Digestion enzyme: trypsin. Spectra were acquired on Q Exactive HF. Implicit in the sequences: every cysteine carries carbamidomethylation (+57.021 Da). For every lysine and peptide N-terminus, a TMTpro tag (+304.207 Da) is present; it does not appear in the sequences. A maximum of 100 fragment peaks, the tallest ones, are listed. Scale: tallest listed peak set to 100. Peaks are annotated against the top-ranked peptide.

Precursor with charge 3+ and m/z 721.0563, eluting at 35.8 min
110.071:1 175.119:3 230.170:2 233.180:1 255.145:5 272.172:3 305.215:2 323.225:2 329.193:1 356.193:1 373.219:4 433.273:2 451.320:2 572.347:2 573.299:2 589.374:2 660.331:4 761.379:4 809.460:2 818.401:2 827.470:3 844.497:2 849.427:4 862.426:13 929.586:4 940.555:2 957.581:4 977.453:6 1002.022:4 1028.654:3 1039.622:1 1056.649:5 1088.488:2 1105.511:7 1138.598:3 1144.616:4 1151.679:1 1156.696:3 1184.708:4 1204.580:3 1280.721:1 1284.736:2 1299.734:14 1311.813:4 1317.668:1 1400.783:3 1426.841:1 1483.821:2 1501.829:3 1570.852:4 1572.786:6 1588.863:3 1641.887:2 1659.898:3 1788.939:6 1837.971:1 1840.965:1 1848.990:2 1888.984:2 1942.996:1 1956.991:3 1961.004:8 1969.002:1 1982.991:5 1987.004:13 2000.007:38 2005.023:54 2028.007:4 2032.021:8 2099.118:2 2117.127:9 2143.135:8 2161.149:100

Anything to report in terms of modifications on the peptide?
Modifications to report: none.

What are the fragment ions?
175.12 y1 +R, 272.17 y2 +P, 373.22 y3 +T, 573.30 y5 +AE, 660.33 y6 +S, 761.38 y7 +T, 862.43 y8 +T, 977.45 y9 +D, 1105.51 y10 +Q, 1204.58 y11 +V, 1317.67 y12 +L, 1572.79 y15 +PAS, 433.27 b1 +Q, 589.37 b2 +R, 844.50 b5 +PAS, 957.58 b6 +L, 1056.65 b7 +V, 1184.71 b8 +Q, 1299.73 b9 +D, 1400.78 b10 +T, 1501.83 b11 +T, 1588.86 b12 +S, 1659.90 b13 +A, 1788.94 b14 +E, 255.15 y2-NH3, 356.19 y3-NH3, 1088.49 y10-NH3, 572.35 b2-NH3, 827.47 b5-NH3, 940.56 b6-NH3, 1039.62 b7-NH3, 1483.82 b11-H2O, 1570.85 b12-H2O, 1641.89 b13-H2O, 929.59 a6, 1028.65 a7, 2161.15 precursor, 305.22 tag ion

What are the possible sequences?
QRPASLVQDTTSAETPR [very strong, 99%]

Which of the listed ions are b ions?
b1, b2, b5, b6, b7, b8, b9, b10, b11, b12, b13 and b14.